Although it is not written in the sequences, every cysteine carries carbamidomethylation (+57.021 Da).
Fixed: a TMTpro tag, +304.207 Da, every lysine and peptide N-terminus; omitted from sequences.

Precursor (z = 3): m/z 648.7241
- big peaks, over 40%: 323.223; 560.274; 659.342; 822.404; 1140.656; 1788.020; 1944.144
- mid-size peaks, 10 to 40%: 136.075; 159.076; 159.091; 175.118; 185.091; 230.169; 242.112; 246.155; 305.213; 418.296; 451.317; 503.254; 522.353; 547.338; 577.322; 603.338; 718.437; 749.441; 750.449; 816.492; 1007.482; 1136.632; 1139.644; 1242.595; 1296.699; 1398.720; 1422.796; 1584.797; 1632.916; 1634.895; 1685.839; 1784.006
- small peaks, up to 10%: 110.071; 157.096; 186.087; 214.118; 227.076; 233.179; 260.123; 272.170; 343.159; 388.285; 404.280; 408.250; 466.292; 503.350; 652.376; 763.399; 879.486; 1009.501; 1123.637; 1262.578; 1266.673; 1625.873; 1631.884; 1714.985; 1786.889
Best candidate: VVKGEGEDAK
ID confidence: 90%
Modifications: only the fixed ones
Molecular formula: C67[13C]21H149N15[15N]6O26
Theoretical neutral mass: 1943.1509 Da
Precursor error: -0.2 ppm
Intensity explained: 14%
Bonds covered: 5 of 9
Measured neutral mass: 1943.150 Da
Residues the ladder does not order: G4-D8
Assignments: {"y1": 451.317, "y2": 522.353, "y7": 1009.501, "b1": 404.280, "b2": 503.350, "b8": 1422.796, "parent": 1944.144, "intact tag": 305.213}

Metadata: Digestion enzyme: trypsin. Instrument for these spectra: Orbitrap Exploris 480. These are deconvoluted peaks, so an ion of higher charge, the precursor included, can appear at its 1+ m/z.